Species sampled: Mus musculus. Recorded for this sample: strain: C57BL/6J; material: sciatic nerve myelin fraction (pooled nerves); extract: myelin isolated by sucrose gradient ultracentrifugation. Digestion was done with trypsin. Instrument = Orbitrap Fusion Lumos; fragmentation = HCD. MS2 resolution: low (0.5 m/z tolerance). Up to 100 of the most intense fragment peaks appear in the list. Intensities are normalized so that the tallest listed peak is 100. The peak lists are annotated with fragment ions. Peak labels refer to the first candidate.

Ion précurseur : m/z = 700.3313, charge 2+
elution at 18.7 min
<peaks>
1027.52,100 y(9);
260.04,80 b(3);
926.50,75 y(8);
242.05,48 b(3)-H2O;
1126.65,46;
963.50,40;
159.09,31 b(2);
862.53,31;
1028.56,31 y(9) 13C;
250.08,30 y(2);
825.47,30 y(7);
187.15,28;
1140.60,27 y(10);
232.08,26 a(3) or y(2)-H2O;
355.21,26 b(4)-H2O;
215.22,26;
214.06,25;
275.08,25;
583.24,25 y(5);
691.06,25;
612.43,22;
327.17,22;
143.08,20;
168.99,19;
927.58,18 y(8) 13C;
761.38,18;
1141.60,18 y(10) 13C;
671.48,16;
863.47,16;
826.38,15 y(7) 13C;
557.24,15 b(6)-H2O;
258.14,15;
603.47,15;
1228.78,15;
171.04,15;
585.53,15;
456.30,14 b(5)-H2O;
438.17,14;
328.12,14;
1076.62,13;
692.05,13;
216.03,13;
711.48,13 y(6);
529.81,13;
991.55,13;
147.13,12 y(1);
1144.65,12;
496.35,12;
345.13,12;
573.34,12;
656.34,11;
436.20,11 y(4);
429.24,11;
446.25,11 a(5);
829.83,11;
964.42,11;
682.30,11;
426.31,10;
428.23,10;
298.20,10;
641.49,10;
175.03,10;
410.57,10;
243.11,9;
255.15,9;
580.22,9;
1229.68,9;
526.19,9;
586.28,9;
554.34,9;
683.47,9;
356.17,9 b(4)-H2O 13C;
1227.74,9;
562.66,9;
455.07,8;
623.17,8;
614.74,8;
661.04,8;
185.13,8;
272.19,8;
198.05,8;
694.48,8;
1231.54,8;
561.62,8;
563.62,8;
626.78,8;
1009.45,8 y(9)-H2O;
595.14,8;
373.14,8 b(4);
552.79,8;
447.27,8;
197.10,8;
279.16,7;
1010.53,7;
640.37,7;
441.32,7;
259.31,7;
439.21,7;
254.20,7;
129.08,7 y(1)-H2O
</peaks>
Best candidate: TGTLTTNQM[Oxidation]SVCK
Reliability: 99%
PTMs: oxidation on M9 | Molecular formula: C55H98N16O22S2 | Theoretical neutral mass: 1398.6483 Da | Precursor error: -0.2 ppm | Matched intensity: 41% | Cleavages seen: 10 of 12 | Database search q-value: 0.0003 | Source protein: Sarcoplasmic/endoplasmic reticulum calcium ATPase 1 (Atp2a1, Q8R429) | Location: 353-365 | Organism: Mus musculus | Order not shown by the fragments: T1-G2, S10-V11